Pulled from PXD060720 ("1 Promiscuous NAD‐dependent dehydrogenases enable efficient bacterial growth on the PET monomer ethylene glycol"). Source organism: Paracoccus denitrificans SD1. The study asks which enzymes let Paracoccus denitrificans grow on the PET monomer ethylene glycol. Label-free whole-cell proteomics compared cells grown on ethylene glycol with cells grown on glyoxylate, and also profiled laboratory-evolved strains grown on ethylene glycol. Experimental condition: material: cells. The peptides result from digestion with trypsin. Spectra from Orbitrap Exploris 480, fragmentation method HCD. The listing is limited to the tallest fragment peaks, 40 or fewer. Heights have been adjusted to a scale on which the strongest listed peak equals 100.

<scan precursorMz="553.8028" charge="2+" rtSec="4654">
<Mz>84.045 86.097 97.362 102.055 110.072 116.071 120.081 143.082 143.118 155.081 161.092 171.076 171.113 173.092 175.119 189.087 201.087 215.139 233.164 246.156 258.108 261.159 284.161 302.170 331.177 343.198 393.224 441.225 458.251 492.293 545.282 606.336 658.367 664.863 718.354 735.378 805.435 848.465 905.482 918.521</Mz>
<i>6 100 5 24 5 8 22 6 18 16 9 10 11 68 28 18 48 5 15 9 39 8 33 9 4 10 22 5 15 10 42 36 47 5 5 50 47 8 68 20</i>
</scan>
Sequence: STLFLSPWR [secure]
Mods: none; Calculated mass: 1105.5920 Da; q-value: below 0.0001; Neutral mass: 1105.591 Da
Assigned peaks: 86.097 immonium L/I, 658.367 y5, 805.435 y6, 545.282 y4, 284.161 b3-H2O, 175.119 y1, 120.081 immonium F, 918.521 y7, 189.087 b2, 233.164 int(LF-CO), 458.251 y3, 171.076 b2-H2O, 161.092 a2, 302.170 b3, 261.159 int(LF), 441.225 y3-NH3, 215.139 int(TL)